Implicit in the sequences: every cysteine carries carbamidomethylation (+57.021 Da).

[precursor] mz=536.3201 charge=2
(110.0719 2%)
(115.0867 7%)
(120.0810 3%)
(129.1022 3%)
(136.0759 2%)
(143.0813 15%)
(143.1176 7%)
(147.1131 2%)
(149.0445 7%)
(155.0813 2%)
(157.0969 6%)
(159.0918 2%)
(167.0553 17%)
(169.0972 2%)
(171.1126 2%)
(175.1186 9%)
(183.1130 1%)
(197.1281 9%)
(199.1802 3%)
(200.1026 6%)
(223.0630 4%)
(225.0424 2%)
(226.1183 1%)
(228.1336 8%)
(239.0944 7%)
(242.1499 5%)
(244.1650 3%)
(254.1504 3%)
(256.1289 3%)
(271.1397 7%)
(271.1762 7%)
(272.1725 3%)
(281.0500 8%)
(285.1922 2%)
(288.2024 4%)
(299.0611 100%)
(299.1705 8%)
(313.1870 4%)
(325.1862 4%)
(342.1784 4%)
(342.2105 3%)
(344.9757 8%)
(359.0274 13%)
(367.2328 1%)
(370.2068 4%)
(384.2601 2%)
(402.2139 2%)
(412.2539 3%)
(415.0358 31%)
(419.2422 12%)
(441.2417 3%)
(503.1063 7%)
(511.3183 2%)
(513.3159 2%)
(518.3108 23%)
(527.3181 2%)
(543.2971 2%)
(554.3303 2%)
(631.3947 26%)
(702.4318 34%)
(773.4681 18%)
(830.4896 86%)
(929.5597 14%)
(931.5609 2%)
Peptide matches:
* AAVGAALVMLR 99%
Mods: none | Intensity explained: 54% | Bonds covered: 9 of 10 | From protein: Sedoheptulokinase (SHPK, Q9UHJ6) | Observed mass: 1070.626 Da
Fragment matches:
(110.0719 2%) = unassigned
(115.0867 7%) = a(2)
(120.0810 3%) = unassigned
(129.1022 3%) = int(VG-CO)
(136.0759 2%) = unassigned
(143.0813 15%) = b(2)
(143.1176 7%) = int(AV-CO)
(147.1131 2%) = unassigned
(149.0445 7%) = unassigned
(155.0813 2%) = unassigned
(157.0969 6%) = int(VG)
(159.0918 2%) = unassigned
(167.0553 17%) = unassigned
(169.0972 2%) = unassigned
(171.1126 2%) = int(AV)
(175.1186 9%) = y(1)
(183.1130 1%) = unassigned
(197.1281 9%) = unassigned
(199.1802 3%) = unassigned
(200.1026 6%) = int(GAA)
(223.0630 4%) = unassigned
(225.0424 2%) = unassigned
(226.1183 1%) = unassigned
(228.1336 8%) = int(AVG)
(239.0944 7%) = unassigned
(242.1499 5%) = b(3)
(244.1650 3%) = unassigned
(254.1504 3%) = unassigned
(256.1289 3%) = unassigned
(271.1397 7%) = unassigned
(271.1762 7%) = y(2)-NH3
(272.1725 3%) = unassigned
(281.0500 8%) = unassigned
(285.1922 2%) = unassigned
(288.2024 4%) = y(2)
(299.0611 100%) = unassigned
(299.1705 8%) = b(4)
(313.1870 4%) = int(GAAL)
(325.1862 4%) = unassigned
(342.1784 4%) = unassigned
(342.2105 3%) = a(5)
(344.9757 8%) = unassigned
(359.0274 13%) = unassigned
(367.2328 1%) = unassigned
(370.2068 4%) = b(5)
(384.2601 2%) = unassigned
(402.2139 2%) = y(3)-NH3
(412.2539 3%) = unassigned
(415.0358 31%) = unassigned
(419.2422 12%) = y(3)
(441.2417 3%) = b(6)
(503.1063 7%) = unassigned
(511.3183 2%) = unassigned
(513.3159 2%) = unassigned
(518.3108 23%) = y(4)
(527.3181 2%) = p-H2O²⁺
(543.2971 2%) = unassigned
(554.3303 2%) = b(7)
(631.3947 26%) = y(5)
(702.4318 34%) = y(6)
(773.4681 18%) = y(7)
(830.4896 86%) = y(8)
(929.5597 14%) = y(9)
(931.5609 2%) = unassigned

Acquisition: The material is from Homo sapiens. Precursors were fragmented using HCD.